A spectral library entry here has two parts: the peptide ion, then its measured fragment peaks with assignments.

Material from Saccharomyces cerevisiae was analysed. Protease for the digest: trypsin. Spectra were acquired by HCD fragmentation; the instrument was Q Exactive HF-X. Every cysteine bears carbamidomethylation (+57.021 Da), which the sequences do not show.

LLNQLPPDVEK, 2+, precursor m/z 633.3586
[101.071,1] [immonium Q],[120.080,1],[129.102,2] [y1-H2O],[130.086,2] [y1-NH3],[132.077,7],[147.112,3] [y1]
[159.092,1],[183.149,2] [int(LP-CO)],[199.181,23] [a2],[211.145,1] [int(LP)],[214.656,5],[226.082,6]
[227.175,15] [b2],[228.134,3] [int(LN)],[242.149,1] [int(QL)],[243.109,31] [int(NQ)],[257.064,1],[258.143,1] [y2-H2O]
[260.134,1],[276.156,2] [y2],[294.147,1],[310.140,4] [int(PPD)],[311.172,2],[328.196,1]
[339.165,5],[341.219,7] [b3],[342.682,2] [y6++],[355.233,1],[356.193,17] [int(LNQ)],[358.245,6]
[366.179,1],[375.223,3] [y3],[381.212,2],[384.188,2],[407.230,2],[409.208,5] [int(PPDV)]
[424.254,2],[435.222,1],[441.201,1] [int(PDVE)],[441.279,2] [a4],[452.250,4] [b4-NH3],[469.277,11] [b4]
[490.251,2] [y4],[502.754,2],[503.252,3],[510.258,1],[522.289,1],[537.341,4]
[538.251,6] [int(PPDVE)],[548.305,2],[554.365,2] [a5],[556.264,7],[557.259,1],[565.334,3] [b5-NH3]
[582.362,4] [b5],[587.304,7] [y5],[666.345,8] [y6-H2O],[684.356,100] [y6],[797.440,16] [y7],[908.477,4] [y8-NH3]
[925.496,2] [y8],[935.475,1],[1022.516,2] [y9-NH3],[1039.545,8] [y9]
ID confidence: firm, 99%

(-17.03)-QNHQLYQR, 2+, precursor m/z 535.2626
[84.045,2] [a1],[86.097,4] [immonium L/I],[90.790,1],[91.058,3],[91.829,1],[110.072,9] [immonium H]
[129.102,2],[136.076,3] [immonium Y],[147.113,3],[149.044,11],[167.055,28],[172.991,1]
[175.119,6] [y1],[185.862,1],[214.500,9],[214.525,3],[221.084,5],[222.083,2]
[223.064,5],[225.043,8],[227.040,2],[239.095,18],[241.091,5],[272.208,1]
[281.051,15],[297.083,2],[299.061,100],[301.058,3],[303.177,4] [y2],[318.121,2]
[335.143,4] [a3],[344.975,8],[357.065,1],[359.027,14],[363.139,7] [b3],[380.167,4] [int(NHQ)]
[404.816,2],[415.036,38],[422.723,5] [y6++],[453.715,2],[462.715,2],[463.207,2] [a4]
[466.239,9] [y3],[474.168,2] [b4-NH3],[491.197,7] [b4],[503.109,7],[517.744,2],[518.238,3]
[518.733,2],[526.751,12] [prec-NH3++],[579.323,12] [y4],[604.284,4] [b5],[689.379,2],[707.381,11] [y5]
[708.375,2]
ID confidence: firm, 99%

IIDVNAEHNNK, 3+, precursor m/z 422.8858
[110.071,11] [immonium H],[129.102,40] [y1-H2O],[130.086,16] [y1-NH3],[147.112,37] [y1],[159.335,10],[175.119,11]
[187.107,100] [int(DV-CO)],[199.180,72] [a2],[201.123,15] [int(ID-CO)],[210.026,12],[210.431,10],[215.102,16] [int(DV)]
[215.422,55],[215.446,20],[227.174,19] [b2],[229.119,17] [int(ID)],[237.026,11],[254.169,9]
[329.145,11] [int(DVN)],[375.193,21] [y3],[405.217,22],[413.693,21] [y7++],[463.227,10] [y8++],[512.255,18] [y4]
[520.736,21] [y9++],[521.246,10],[641.296,19] [y5],[712.342,13] [y6],[826.373,51] [y7]
ID confidence: firm, 99%

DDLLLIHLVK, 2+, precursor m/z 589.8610
[84.081,7] [immonium K-NH3],[86.097,100] [immonium L/I],[99.415,5],[123.117,13],[129.102,8] [y1-H2O],[130.086,11] [y1-NH3]
[136.831,6],[147.112,13] [y1],[185.057,7],[199.181,10],[202.107,33],[203.066,8] [a2]
[214.307,6],[214.379,8],[214.413,18],[215.426,11],[215.448,23],[215.469,10]
[216.123,35],[231.060,25] [b2],[251.151,10] [int(IH)],[315.559,5],[316.147,12] [a3],[344.145,48] [b3]
[359.264,11] [y3],[364.233,13] [int(LIH)],[373.162,7],[404.835,6],[405.139,11],[457.226,9] [b4]
[474.832,8] [y8++],[477.321,10] [int(LLIH)],[481.771,6],[496.322,19] [y4],[508.944,7],[523.821,7]
[552.292,7],[576.389,12],[595.739,8],[609.400,20] [y5],[610.412,8],[689.467,9]
[722.486,30] [y6],[835.579,22] [y7]
ID confidence: firm, 99%

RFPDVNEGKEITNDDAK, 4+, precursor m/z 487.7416
[136.076,7],[143.118,13],[147.113,18] [y1],[148.060,11],[159.076,6],[171.113,6]
[173.130,10],[175.119,14],[177.154,5],[186.124,9],[201.123,25] [y2-NH3],[215.138,7]
[215.597,28] [y4-H2O++],[216.123,9],[218.150,20] [y2],[241.082,7],[244.094,10],[245.124,7]
[245.150,13],[245.982,7],[256.117,8],[258.109,22],[259.091,9],[276.120,6]
[304.176,20] [b2],[312.182,10],[327.253,41],[387.682,9] [y14++++],[387.735,83],[400.984,7]
[404.487,5],[404.548,7],[418.994,16],[431.252,24],[448.205,10] [y4],[458.237,5]
[470.281,11],[478.251,7],[516.256,100] [b4],[559.230,6],[562.249,20] [y5],[564.371,7]
[577.785,8] [b10-H2O++],[578.273,13] [b10-NH3++],[582.290,8],[588.292,6],[599.309,10],[615.323,14] [b5]
[632.364,16],[658.796,11] [y12-NH3++],[663.294,17] [y6],[667.317,10] [y12++],[677.403,7],[744.877,6]
[774.459,30],[776.376,9] [y7],[860.415,14],[861.439,10],[905.419,13] [y8]
ID confidence: firm, 99%